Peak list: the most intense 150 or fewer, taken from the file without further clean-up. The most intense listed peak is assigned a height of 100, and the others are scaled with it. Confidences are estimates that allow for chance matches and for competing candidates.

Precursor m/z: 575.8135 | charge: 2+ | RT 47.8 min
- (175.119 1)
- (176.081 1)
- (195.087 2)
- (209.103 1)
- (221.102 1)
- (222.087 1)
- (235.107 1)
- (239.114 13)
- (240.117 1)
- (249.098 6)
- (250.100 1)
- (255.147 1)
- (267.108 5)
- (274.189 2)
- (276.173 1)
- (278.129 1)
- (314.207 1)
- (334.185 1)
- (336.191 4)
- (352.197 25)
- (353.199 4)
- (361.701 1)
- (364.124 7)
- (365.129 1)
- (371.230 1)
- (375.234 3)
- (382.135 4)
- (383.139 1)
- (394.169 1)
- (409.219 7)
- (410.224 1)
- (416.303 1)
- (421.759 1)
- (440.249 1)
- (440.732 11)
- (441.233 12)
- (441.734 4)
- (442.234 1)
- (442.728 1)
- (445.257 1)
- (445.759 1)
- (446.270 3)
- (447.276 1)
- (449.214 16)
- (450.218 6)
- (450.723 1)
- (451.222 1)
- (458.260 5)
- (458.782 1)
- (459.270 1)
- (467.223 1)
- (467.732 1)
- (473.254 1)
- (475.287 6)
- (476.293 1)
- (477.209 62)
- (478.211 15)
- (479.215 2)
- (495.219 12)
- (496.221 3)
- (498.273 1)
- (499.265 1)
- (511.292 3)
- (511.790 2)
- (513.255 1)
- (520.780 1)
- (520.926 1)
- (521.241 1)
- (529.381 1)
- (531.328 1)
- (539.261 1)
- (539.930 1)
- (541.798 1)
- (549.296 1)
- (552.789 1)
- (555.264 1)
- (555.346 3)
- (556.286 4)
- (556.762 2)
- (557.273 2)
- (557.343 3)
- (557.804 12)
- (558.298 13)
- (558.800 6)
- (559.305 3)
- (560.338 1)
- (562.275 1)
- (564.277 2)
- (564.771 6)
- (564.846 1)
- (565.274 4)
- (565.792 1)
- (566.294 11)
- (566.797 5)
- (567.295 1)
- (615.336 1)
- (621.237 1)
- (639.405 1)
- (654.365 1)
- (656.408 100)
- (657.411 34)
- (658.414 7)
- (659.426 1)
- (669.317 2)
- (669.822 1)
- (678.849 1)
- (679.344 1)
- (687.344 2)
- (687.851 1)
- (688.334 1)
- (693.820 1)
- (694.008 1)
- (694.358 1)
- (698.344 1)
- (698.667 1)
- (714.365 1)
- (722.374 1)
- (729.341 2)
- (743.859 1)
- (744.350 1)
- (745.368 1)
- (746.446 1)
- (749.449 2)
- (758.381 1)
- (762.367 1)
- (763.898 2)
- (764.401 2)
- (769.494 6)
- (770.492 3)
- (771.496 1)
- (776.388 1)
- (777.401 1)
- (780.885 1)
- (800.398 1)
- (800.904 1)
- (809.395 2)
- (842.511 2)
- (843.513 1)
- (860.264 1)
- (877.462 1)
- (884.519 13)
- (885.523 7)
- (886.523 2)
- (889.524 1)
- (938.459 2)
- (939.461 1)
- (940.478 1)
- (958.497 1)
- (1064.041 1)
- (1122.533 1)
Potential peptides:
* EHDIPIATVR: high
Modifications: none
Formula: C50H83N15O16
Theoretical neutral mass: 1149.6142 Da
Mass error: -1.5 ppm
Share of listed intensity explained: 57%
Cleavages seen: 8 of 9
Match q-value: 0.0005
Observed mass: 1149.612 Da
Assignments:
y1 175.119
y2 274.189
y3 375.234
y4 446.270
y6 656.408
y7 769.494
y8 884.519
y9++ 511.292
b2 267.108
b3 382.135
b4 495.219
b7 776.388
b2-H2O 249.098
b3-H2O 364.124
b4-H2O 477.209
b6-H2O 687.344
b7-H2O 758.381
b9-H2O 958.497
a2 239.114
a4 467.223
a2 iso1 240.117
b2-H2O iso1 250.100
b3-H2O iso1 365.129
b3 iso1 383.139
y4 iso1 447.276
b4-H2O iso1 478.211
b4-H2O iso2 479.215
b4 iso1 496.221
y9++ iso1 511.790
y6 iso1 657.411
y6 iso2 658.414
y7 iso1 770.492
y7 iso2 771.496
y8 iso1 885.523
y8 iso2 886.523

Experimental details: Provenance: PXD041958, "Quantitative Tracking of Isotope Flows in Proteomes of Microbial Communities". Sample conditions: organism: acid mine drainage microbial community; material: biofilm; time: time point 0; setting: laboratory bioreactor, 40 °C, aerobic. Protein digestion was performed with trypsin. Tandem mass spectra were obtained on LTQ Orbitrap Velos by means of CID fragmentation.